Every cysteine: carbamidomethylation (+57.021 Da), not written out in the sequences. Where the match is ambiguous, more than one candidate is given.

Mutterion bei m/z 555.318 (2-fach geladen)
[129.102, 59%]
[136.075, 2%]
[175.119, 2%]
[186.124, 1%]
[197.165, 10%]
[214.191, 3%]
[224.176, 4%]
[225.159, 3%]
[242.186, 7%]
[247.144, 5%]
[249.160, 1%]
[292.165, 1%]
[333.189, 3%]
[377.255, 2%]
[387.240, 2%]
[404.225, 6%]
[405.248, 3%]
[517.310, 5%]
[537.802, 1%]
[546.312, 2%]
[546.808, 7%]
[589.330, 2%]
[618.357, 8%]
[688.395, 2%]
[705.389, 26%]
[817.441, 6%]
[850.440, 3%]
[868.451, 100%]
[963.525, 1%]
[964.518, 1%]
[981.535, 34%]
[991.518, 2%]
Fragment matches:
| m/z | ion |
|---|---|
| 136.075 | Y immonium |
| 175.119 | y1 |
| 214.191 | a2 |
| 224.176 | b2-18 |
| 225.159 | b2-17 |
| 242.186 | b2 |
| 333.189 | y3 |
| 377.255 | a3 |
| 387.240 | b3-18 |
| 404.225 | y4 |
| 405.248 | b3 |
| 517.310 | y5 |
| 546.312 | precursor-18(2+) |
| 546.808 | precursor-17(2+) |
| 618.357 | y6 |
| 705.389 | y7 |
| 817.441 | b8-17 |
| 850.440 | y8-18 |
| 868.451 | y8 |
| 963.525 | y9-18 |
| 964.518 | y9-17 |
| 981.535 | y9 |
Possible identities:
1. KIYSTLAGTR [almost certain]
Elemental formula: C49H84N14O15; Theoretical neutral mass: 1108.6241 Da; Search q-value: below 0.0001; Stretches of unproven order: G8-T9

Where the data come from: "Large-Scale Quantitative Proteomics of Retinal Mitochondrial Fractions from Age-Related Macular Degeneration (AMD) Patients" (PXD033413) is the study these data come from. The analysed material came from Homo sapiens. Sample details: material: retinal pigment epithelium, organelle-enriched fraction; clinical group: early AMD (Minnesota Grading System stage 2). The protease used was trypsin. Instrument = Orbitrap Fusion Lumos.